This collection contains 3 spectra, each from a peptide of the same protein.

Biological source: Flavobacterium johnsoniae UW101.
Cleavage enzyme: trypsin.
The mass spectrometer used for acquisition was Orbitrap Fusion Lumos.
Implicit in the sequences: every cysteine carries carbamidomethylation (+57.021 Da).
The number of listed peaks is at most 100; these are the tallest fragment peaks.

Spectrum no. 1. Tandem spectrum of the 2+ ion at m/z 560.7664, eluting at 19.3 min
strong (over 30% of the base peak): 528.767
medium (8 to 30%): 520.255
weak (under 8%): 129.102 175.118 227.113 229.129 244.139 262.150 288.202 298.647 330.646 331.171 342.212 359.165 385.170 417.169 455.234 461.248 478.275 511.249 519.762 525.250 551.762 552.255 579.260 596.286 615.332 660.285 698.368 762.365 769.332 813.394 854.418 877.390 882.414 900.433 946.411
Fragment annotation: 175.118 y1 | 227.113 b2-NH3 | 244.139 b2 | 288.202 y2 | 331.171 a3 | 359.165 b3 | 417.169 b6++ | 461.248 y3-NH3 | 478.275 y3 | 528.767 prec-CH4SO++ | 551.762 prec-H2O++ | 552.255 prec-NH3++ | 579.260 b5-CH4SO | 615.332 y4 | 698.368 y5-CH4SO | 762.365 y5 | 769.332 b6-CH4SO | 813.394 y6-CH4SO | 877.390 y6 | 882.414 b7-CH4SO | 946.411 b7
Plausible peptides:
* SRDM(+15.99)HW(+3.99)LR | high, 90%

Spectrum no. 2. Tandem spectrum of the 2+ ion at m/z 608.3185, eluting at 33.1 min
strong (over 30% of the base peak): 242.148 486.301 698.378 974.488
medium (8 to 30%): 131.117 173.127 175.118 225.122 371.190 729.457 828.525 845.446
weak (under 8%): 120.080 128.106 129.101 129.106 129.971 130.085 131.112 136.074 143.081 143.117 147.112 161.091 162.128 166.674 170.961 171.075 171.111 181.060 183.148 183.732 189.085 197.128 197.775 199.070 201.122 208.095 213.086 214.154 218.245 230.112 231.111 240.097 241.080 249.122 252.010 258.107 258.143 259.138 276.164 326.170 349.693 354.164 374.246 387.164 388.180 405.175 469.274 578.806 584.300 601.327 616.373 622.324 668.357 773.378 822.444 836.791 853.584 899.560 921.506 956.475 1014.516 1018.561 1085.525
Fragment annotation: 120.080 immonium F | 175.118 y1 | 213.086 int(PD) | 214.154 a2 | 225.122 b2-NH3 | 230.112 int(QE-CO) | 240.097 int(QE-H2O) | 242.148 b2 | 258.107 int(QE) | 259.138 y2-NH3 | 276.164 y2 | 326.170 int(DPI) | 349.693 y6++ | 354.164 b3-NH3 | 371.190 b3 | 387.164 int(QEF-H2O) | 405.175 int(QEF) | 469.274 y4-NH3 | 486.301 y4 | 584.300 y5-NH3 | 601.327 y5 | 698.378 y6 | 845.446 y7 | 956.475 y8-H2O | 974.488 y8 | 1085.525 y9-NH3
Plausible peptides:
* LQEFPDPITR | very high, 99%

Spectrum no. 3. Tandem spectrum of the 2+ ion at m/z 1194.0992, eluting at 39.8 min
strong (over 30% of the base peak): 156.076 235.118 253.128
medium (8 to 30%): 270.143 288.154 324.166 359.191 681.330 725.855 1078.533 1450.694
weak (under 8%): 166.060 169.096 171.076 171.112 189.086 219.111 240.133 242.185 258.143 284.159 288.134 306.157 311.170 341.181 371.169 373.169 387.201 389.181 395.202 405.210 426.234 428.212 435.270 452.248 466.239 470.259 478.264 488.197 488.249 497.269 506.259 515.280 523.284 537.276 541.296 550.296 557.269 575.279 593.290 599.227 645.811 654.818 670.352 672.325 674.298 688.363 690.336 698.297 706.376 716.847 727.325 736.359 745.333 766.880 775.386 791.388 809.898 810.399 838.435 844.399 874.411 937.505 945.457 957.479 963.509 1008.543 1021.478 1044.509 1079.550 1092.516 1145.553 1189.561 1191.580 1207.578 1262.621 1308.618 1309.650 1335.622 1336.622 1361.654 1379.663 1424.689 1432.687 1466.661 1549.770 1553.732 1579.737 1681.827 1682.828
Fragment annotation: 156.076 y1 | 169.096 int(AP) | 171.076 b2-H2O | 171.112 int(VA) | 189.086 b2 | 219.111 int(AF) | 235.118 y2-H2O | 240.133 int(AAP) | 242.185 int(LK) | 253.128 y2 | 258.143 int(KE) | 270.143 b3-H2O | 288.154 b3 | 306.157 y3-H2O | 311.170 int(AAAP) | 324.166 y3 | 341.181 b4-H2O | 359.191 b4 | 373.169 int(KED) | 395.202 y4 | 405.210 int(SVAF) | 466.239 y5 | 478.264 a5 | 488.249 b5-H2O | 506.259 b5 | 537.276 y6 | 575.279 b6-H2O | 593.290 b6 | 645.811 b12-H2O++ | 654.818 b12++ | 681.330 b13-H2O++ | 688.363 b7-H2O | 690.336 b13++ | 706.376 b7 | 716.847 b14-H2O++ | 725.855 b14++ | 766.880 b15-NH3++ | 775.386 b15++ | 809.898 b16-H2O++ | 810.399 b16-NH3++ | 838.435 y9 | 937.505 y10 | 963.509 b9 | 1008.543 y11 | 1078.533 b10 | 1189.561 b11-H2O | 1207.578 b11 | 1308.618 b12 | 1361.654 b13-H2O | 1379.663 b13 | 1424.689 y15 | 1432.687 b14-H2O | 1450.694 b14 | 1549.770 b15 | 1553.732 y16 | 1681.827 y17 | 1682.828 y17 isotope
Plausible peptides:
* TSVAFSLKEDETAAVSTIAAAAPH | very high, 99%

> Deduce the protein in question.
4Fe-4S ferredoxin, iron-sulfur binding domain protein (Fjoh_1635, A5FJF2).

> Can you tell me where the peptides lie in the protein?
TSVAFSLKEDETAAVSTIAAAAPH (430-453), LQEFPDPITR (575-584), SRDMHWLR (790-797).

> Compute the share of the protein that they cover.
42 of 1019 residues (4%).